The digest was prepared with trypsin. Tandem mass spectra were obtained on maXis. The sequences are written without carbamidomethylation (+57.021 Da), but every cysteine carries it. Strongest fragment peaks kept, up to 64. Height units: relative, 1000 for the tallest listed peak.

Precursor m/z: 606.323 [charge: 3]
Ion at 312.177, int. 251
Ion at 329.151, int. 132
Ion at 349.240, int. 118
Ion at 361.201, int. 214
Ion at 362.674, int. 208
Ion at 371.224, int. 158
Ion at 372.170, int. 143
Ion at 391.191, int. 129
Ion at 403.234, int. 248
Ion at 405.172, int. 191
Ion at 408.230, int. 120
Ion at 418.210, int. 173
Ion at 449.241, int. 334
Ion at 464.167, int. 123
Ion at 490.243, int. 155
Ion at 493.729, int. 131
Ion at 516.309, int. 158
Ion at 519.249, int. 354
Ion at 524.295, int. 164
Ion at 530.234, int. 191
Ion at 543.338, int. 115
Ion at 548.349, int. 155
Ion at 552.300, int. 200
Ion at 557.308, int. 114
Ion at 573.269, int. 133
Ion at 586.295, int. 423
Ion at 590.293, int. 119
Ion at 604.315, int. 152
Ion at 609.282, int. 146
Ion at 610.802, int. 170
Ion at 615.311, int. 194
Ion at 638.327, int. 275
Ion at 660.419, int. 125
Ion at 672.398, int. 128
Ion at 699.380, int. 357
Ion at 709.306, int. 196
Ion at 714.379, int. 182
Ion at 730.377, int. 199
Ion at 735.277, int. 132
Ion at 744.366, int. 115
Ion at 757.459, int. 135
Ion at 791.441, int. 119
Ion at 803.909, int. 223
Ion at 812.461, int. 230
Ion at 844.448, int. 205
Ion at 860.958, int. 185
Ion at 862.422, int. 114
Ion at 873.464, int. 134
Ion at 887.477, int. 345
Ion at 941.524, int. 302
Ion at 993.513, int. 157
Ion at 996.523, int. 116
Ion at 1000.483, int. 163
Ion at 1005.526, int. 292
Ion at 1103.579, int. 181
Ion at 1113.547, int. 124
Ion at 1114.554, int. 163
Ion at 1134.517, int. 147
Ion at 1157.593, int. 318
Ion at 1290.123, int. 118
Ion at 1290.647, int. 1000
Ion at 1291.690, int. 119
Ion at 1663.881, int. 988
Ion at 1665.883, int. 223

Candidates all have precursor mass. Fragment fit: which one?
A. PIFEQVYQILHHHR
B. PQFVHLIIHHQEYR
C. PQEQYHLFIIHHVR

(A)

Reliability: 99%
Annotated peaks: {"y4": 586.295, "y5": 699.380, "y3": 449.241, "y2": 312.177, "y6": 812.461, "y12++": 803.909, "y8++": 552.300, "y11++": 730.377, "b5": 615.311, "FEQ internal": 405.172, "b6": 714.379, "y8": 1103.579}